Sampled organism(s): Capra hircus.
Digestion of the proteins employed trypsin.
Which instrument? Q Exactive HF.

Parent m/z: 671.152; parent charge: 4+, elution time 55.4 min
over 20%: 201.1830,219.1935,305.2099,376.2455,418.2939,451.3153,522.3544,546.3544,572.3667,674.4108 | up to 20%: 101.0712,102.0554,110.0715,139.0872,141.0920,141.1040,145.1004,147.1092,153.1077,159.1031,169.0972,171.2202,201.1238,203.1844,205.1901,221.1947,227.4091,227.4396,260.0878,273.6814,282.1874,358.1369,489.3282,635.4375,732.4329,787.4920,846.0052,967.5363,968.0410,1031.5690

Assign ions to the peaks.
101.0712 is imm(Q), 102.0554 is imm(E), 305.2099 is tag ion, 358.1369 is internal-NNE, 418.2939 is b1, 451.3153 is y1, 522.3544 is y2, 546.3544 is b2, 635.4375 is y3, 674.4108 is b3, 732.4329 is b7²⁺, 787.4920 is b4, 846.0052 is b9²⁺, 967.5363 is b11²⁺, 968.0410 is b11²⁺ 13C, 1031.5690 is b6

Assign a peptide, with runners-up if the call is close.
#1 [iTRAQ8plex]-LQQLEDK[iTRAQ8plex]LNNELLAK[iTRAQ8plex] (near certain, 99%)

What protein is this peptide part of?
Alpha-1-antiproteinase (SERPINA1, P34955, Bos taurus), residues 282 to 296 (other genes whose proteins hold it: 2).

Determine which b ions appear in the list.
b1, b2, b3, b4, b6, b7, b9 and b11.

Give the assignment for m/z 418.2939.
Peak m/z 418.2939 -> b1: the first residue (L), charge 1+.

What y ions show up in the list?
y1, y2 and y3.